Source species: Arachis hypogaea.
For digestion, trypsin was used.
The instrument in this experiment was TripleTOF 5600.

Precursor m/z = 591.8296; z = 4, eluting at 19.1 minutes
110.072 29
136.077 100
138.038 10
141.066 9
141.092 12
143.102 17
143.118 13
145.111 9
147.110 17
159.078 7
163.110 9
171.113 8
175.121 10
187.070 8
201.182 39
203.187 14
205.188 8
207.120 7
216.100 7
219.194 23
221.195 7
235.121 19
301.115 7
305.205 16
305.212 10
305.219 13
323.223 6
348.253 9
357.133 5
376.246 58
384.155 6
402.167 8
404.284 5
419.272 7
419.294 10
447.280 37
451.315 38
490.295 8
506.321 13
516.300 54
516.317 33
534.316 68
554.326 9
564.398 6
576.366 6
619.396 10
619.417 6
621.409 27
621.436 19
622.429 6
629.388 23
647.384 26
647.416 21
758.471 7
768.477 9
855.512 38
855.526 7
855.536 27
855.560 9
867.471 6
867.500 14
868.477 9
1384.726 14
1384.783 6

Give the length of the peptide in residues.
The peptide has 17 residues.

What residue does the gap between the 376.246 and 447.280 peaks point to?
A difference of 71.034 is observed; it matches alanine (A), residue mass 71.037.

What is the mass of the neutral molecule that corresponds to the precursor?
2363.289 Da, where the mass equals 4 times (m/z − 1.00728).

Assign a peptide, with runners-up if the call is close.
[+304.2054]-AASLYGLGENTQPHGIK[+304.2054], almost certain, 99%

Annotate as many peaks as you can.
mz,ion
451.32,y1
564.40,y2
621.44,y3
758.47,y4
855.54,y5
1384.73,y10
376.25,b1
447.28,b2
534.32,b3
867.50,b6
516.30,b3-18
629.39,b4-18
348.25,a1
419.29,a2
506.32,a3
143.12,int. GL-28
171.11,int. GL
187.07,int. GE
110.07,imm H
136.08,imm Y
305.21,whole tag

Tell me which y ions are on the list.
y1, y2, y3, y4, y5 and y10.